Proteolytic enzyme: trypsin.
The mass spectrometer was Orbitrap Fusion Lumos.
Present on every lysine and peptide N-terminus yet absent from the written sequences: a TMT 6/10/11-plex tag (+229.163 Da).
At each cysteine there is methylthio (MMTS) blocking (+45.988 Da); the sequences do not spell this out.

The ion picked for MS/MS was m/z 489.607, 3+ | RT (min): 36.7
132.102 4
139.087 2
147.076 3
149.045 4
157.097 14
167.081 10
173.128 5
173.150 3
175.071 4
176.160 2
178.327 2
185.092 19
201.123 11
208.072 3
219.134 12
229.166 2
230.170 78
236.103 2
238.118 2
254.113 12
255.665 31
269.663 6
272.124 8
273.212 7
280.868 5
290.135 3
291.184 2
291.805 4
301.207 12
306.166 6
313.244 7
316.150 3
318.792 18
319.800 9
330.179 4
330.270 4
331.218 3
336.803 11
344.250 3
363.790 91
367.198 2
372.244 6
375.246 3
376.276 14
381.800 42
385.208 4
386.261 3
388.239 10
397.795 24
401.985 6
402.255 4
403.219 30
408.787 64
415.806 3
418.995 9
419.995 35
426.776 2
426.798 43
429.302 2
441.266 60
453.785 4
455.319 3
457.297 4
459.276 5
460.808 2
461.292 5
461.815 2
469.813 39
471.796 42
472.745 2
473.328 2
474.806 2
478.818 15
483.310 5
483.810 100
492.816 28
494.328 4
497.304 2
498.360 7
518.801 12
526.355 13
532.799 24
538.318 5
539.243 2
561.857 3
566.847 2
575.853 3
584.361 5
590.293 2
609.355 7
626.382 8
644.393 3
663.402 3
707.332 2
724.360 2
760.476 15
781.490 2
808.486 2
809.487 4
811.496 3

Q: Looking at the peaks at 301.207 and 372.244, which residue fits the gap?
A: A gap of 71.037 fits alanine (A), residue mass 71.037.

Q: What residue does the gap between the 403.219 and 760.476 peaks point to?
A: Observed difference: 357.257. Matching residue: lysine (K) with a TMT 6/10/11-plex tag. Residue mass: 357.258.

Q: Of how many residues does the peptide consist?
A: Number of residues: 10.

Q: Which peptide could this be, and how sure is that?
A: AAS(+79.97)PAKPSSL
Conf.: firm, 99%

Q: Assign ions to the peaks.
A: 132.102: y1, 201.123: y2-H2O, 219.134: y2, 230.170: intact tag, 254.113: PSS-H2O internal, 272.124: PSS internal, 273.212: a1, 301.207: b1, 306.166: y3, 344.250: a2, 372.244: b2, 385.208: y4-H2O, 403.219: y4, 441.266: b3-H3PO4, 483.810: b6-H3PO4²⁺, 526.355: PAK internal, 532.799: b6²⁺, 538.318: b4-H3PO4, 539.243: b3, 575.853: b8-H3PO4²⁺, 609.355: b5-H3PO4, 707.332: b5, 760.476: y5

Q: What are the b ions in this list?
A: b1, b2, b3, b5 and b6.

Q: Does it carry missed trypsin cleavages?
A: None were missed.

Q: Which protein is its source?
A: Synaptopodin (Synpo, Q8CC35), residues 831 to 840.